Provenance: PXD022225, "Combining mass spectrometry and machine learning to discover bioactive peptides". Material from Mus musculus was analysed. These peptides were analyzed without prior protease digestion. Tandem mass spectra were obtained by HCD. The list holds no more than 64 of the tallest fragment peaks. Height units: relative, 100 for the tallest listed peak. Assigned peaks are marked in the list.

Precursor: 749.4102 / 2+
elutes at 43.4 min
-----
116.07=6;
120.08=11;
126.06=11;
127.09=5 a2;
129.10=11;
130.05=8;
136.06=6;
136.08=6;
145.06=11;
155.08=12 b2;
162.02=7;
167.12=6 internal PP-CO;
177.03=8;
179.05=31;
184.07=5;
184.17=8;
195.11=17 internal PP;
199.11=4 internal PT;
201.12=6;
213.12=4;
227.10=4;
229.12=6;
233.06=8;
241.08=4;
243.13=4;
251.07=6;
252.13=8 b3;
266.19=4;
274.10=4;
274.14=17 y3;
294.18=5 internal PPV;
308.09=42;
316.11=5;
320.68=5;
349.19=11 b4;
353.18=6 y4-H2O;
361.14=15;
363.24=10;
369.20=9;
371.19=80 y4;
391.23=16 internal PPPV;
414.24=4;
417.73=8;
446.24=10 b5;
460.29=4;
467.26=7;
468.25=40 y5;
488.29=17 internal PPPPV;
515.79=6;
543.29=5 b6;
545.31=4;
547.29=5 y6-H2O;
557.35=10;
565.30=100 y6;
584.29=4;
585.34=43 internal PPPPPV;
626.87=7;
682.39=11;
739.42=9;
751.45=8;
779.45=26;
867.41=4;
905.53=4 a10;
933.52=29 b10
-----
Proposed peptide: GPPPPPPPPVPPPPTG - 0.99
Modified residues: none | Chemical formula: C73H108N16O18 | Precursor error: +2.1 ppm | Explained intensity: 54% | Cleavages seen: 9 of 15 | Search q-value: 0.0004 | Organism: Mus musculus | Precursor neutral mass: 1496.806 Da | Residues the ladder does not order: G1-P2, P7-V10, P14-G16